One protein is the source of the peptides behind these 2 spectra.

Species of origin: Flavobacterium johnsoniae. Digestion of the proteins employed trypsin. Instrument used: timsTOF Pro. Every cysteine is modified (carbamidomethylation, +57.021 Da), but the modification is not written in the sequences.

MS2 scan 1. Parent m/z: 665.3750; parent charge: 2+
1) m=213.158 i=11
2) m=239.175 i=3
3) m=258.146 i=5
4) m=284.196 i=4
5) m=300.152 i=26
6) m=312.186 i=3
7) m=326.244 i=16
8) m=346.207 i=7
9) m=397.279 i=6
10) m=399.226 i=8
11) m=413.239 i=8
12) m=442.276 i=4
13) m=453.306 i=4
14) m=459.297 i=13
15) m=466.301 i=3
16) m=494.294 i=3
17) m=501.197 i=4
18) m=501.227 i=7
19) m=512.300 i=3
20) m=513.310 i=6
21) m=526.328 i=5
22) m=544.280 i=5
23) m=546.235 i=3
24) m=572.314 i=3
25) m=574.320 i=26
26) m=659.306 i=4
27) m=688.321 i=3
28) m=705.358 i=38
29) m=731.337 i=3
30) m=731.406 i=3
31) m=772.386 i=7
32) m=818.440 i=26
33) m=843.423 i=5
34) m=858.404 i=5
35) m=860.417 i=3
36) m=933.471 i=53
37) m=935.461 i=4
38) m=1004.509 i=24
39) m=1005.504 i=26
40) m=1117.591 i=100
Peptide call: LVLADLMDLAQK, almost certain
Interpreted peaks:
1117.591,y10
933.471,y8
705.358,y6
818.440,y7
574.320,y5
1005.504,y9 13C
1004.509,y9
326.244,b3
459.297,y4
213.158,b2
399.226,VLAD internal
413.239,LADL internal
346.207,y3
397.279,b4
258.146,y2-NH3
284.196,VLA internal
512.300,b5
494.294,b5-H2O
688.321,y6-NH3

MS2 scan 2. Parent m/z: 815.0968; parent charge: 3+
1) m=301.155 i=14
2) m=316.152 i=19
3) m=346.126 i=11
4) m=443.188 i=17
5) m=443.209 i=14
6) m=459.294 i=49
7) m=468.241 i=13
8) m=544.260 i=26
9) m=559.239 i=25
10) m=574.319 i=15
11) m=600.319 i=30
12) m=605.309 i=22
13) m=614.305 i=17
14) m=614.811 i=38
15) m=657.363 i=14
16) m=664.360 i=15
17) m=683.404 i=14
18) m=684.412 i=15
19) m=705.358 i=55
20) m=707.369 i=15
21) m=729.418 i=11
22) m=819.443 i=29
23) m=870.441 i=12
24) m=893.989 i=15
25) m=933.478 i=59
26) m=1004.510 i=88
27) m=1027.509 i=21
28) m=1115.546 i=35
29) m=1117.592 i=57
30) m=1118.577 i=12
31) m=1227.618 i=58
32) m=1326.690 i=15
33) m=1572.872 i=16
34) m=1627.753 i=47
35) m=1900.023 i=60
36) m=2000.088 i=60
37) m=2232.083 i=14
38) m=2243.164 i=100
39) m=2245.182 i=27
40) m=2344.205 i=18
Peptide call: VTDEVNVDNKLVLADLMDLAQK, almost certain
Interpreted peaks:
2243.164,y20
1004.510,y9
1900.023,y17
933.478,y8
1227.618,b11
1117.592,y10
705.358,y6
459.294,y4
600.319,y11-NH3(2+)
544.260,b5
605.309,b11-H2O(2+)
316.152,b3
2344.205,y21
443.188,NVDN internal
614.305,b11(2+)
574.319,y5
1326.690,b12
346.126,TDE internal
729.418,y13(2+)

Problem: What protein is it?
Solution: Outer membrane protein TolC (SAMN05444388_11041, A0A1M5SL23).

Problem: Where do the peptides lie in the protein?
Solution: VTDEVNVDNKLVLADLMDLAQK (232-253), LVLADLMDLAQK (242-253).

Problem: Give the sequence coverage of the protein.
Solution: 5% of the sequence (22 out of 436 residues).